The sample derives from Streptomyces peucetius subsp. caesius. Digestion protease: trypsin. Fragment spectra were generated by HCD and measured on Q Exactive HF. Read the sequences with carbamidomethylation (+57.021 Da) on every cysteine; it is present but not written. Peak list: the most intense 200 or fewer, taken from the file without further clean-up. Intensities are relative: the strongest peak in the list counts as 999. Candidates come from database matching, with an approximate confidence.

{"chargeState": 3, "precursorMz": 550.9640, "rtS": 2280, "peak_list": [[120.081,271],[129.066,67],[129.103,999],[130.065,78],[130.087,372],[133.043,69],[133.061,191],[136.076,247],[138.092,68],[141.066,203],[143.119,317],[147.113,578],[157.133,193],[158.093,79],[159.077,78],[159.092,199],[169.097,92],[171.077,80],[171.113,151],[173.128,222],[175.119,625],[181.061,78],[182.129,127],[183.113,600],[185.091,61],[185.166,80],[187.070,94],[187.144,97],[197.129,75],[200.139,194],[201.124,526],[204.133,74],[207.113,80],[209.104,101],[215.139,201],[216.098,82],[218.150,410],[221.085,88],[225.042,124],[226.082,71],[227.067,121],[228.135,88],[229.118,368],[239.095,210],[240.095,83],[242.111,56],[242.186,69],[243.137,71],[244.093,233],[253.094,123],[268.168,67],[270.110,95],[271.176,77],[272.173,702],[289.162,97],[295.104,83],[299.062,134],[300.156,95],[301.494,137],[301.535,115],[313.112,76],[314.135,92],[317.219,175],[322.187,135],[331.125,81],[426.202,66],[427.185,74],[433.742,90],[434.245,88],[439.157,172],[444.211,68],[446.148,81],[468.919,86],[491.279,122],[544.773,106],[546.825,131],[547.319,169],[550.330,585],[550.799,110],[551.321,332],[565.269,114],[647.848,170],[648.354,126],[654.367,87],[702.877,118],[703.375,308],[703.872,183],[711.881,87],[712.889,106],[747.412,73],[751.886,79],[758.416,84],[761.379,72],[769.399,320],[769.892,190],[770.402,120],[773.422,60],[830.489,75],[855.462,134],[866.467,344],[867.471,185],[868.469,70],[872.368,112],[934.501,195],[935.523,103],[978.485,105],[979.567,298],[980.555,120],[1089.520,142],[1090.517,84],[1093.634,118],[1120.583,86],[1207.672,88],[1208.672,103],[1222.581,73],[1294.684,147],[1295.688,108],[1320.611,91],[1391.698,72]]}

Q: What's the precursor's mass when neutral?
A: 1649.870 Da, which is the difference m/z − 1.00728 multiplied by 3.

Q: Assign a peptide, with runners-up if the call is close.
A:
1. LDQSDLIYRTEVAK	very high

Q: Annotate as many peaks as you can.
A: 129.103 y1-H2O; 130.087 y1-NH3; 136.076 immonium Y; 147.113 y1; 200.139 y2-H2O; 201.124 a2; 218.150 y2; 229.118 b2; 300.156 internal EVA; 313.112 internal DQS-H2O; 317.219 y3; 331.125 internal DQS; 426.202 b4-H2O; 427.185 b4-NH3; 433.742 y7^2; 434.245 y7^2 iso1; 444.211 b4; 546.825 y9^2; 647.848 y11^2; 648.354 y11^2 iso1; 702.877 y12-H2O^2; 703.375 y12-NH3^2; 703.872 y12-NH3^2 iso1; 711.881 y12^2; 769.399 y13^2; 866.467 y7; 867.471 y7 iso1; 868.469 y7 iso2; 979.567 y8; 1207.672 y10; 1208.672 y10 iso1; 1294.684 y11; 1295.688 y11 iso1

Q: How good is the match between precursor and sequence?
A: Referenced to the computed m/z of 550.9614, the error is +4.7 ppm.

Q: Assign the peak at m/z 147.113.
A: The ion y1 gives the peak at m/z 147.113; it corresponds to the last residue (K), charge 1+.